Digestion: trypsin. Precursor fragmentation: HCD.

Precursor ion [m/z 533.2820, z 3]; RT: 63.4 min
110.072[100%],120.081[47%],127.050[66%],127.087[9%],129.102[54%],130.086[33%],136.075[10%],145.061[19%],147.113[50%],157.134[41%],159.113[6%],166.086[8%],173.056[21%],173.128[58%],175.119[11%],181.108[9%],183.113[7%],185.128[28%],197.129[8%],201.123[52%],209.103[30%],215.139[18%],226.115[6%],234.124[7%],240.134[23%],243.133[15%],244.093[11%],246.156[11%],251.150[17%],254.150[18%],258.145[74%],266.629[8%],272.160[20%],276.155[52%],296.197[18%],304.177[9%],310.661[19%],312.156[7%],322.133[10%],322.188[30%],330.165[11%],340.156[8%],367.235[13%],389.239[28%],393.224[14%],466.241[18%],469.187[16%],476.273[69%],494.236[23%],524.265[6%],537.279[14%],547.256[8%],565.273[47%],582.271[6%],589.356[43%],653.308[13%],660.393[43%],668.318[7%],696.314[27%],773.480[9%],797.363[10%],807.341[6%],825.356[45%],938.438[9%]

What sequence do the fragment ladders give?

The precursor is at m/z 533.2820, its charge is 3+, and its neutral mass is 1596.824 Da.

Here is the y series, read from the C-terminus and starting from water plus a proton (19.018):
y1 147.113: +128.095 = K
y2 276.155: +129.042 = E
y3 389.239: +113.084 = L/I
y4 476.273: +87.034 = S
y5 589.356: +113.083 = L/I
y6 660.393: +71.037 = A
y7 773.480: +113.087 = L/I
Final y -> MH+: 824.35 = residues left unassigned

b ladder, starting at 1.007 for a proton, read from the N-terminus:
b2 173.056: +172.049 = a gap that may be D + G (this step gives no order)
b3 244.093: +71.037 = A
b5 494.236: +250.143 = a gap that may be H + L/I (this step gives no order)
b6 565.273: +71.037 = A
b7 696.314: +131.041 = M
b8 825.356: +129.042 = E
b9 938.438: +113.082 = L/I

What the steps support is {172.049}A{250.143}AMELALSLEK; they leave the rest open. Leu and Ile weigh the same, so both are written L.

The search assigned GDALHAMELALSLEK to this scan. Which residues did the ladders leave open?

172.049 = GD (calculated 172.048)
250.143 = LH (calculated 250.143)
The whole peptide comes to 1596.818 Da, against 1596.824 measured.

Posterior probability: 0.99
Interpreted peaks:
imm H 110.072
y1-H2O 129.102
y1-NH3 130.086
a2 145.061
y1 147.113
internal-AL-CO 157.134
b2 173.056
internal-LS-CO 173.128
internal-HA-CO 181.108
internal-LS-H2O 183.113
internal-AL 185.128
internal-LS 201.123
internal-HA 209.103
internal-EL-CO 215.139
internal-EL 243.133
b3 244.093
internal-LH 251.150
internal-ALS-H2O 254.150
y2-H2O 258.145
internal-ALS 272.160
y2 276.155
internal-SLE-H2O 312.156
y6-NH3(2+) 322.188
internal-SLE 330.165
y3 389.239
internal-ALHA 393.224
a5 466.241
internal-HAME 469.187
y4 476.273
b5 494.236
a6 537.279
b6 565.273
y5 589.356
y6 660.393
a7 668.318
b7 696.314
y7 773.480
a8 797.363
b8-H2O 807.341
b8 825.356
b9 938.438